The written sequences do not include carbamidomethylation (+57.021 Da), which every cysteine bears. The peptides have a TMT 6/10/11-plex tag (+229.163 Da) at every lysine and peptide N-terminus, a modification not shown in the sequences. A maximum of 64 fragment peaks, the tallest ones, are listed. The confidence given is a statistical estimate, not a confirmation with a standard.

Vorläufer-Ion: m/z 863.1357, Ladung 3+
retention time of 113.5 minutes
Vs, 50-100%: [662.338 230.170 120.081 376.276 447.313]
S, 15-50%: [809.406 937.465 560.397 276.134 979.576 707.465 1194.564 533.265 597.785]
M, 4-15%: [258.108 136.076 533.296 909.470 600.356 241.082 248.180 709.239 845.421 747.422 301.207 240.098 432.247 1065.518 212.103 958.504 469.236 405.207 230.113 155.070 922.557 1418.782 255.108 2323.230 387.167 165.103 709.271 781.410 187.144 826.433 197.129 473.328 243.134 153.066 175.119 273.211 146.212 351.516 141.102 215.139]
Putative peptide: AMTEFQQELSTLGSQFLAK
Match probability: 99%
Alternatives: none
Modifications: only the fixed ones | Molecular formula: C110[13C]8H189N25[15N]2O35S | Monoisotopic mass: 2586.3769 Da | Error: +3.2 ppm | Explained intensity: 79% | Protein match: Alpha-hemoglobin-stabilizing protein (Ahsp, Q9CY02) | Protein's organism: Mus musculus | Order not shown by the fragments: L9-L12, S14-Q15
Peak labels: 120.081 is immonium F, 187.144 is internal-TL-CO, 197.129 is internal-TL-H2O, 215.139 is internal-TL, 230.113 is internal-QE-CO, 230.170 is intact tag, 240.098 is internal-QE-H2O, 243.134 is internal-EL, 258.108 is internal-QE, 273.211 is a1, 276.134 is internal-FQ, 301.207 is b1, 376.276 is y1, 432.247 is b2, 447.313 is y2, 533.296 is b3, 560.397 is y3, 662.338 is b4, 707.465 is y4, 781.410 is a5, 809.406 is b5, 909.470 is a6, 922.557 is y6, 937.465 is b6, 979.576 is y7, 1065.518 is b7, 1194.564 is b8

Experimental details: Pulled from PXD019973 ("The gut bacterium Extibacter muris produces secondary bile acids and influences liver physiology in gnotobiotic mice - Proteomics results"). Organism: Mus musculus. Sample details: material: liver. The sample was digested using trypsin. MS instrument: Q Exactive HF.